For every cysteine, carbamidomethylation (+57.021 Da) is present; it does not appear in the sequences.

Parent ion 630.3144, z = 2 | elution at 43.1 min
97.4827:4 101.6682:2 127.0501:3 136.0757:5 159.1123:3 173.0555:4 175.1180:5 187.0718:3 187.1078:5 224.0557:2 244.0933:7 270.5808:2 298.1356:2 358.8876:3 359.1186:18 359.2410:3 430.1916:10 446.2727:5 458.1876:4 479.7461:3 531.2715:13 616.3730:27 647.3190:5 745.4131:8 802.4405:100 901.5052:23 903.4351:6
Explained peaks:
y1: 175.1180
y3: 359.2410
y4: 446.2727
y6: 616.3730
y7: 745.4131
y8: 802.4405
y9: 901.5052
b2: 173.0555
b3: 244.0933
b4: 359.1186
b5: 458.1876
a5: 430.1916
internal DA: 187.0718
Potential peptides:
1. GDADVGEGISLAR | 0.99
Chemical formula: C51H86N16O21; Calculated monoisotopic mass: 1258.6153 Da; Mass error: -0.9 ppm; Precursor neutral mass: 1258.614 Da; Order not shown by the fragments: G1-D2, G8-I9, L11-A12

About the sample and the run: The sample analysed here came from Paramecium tetraurelia. Proteins were digested with trypsin. Instrument for these spectra: timsTOF Pro 2.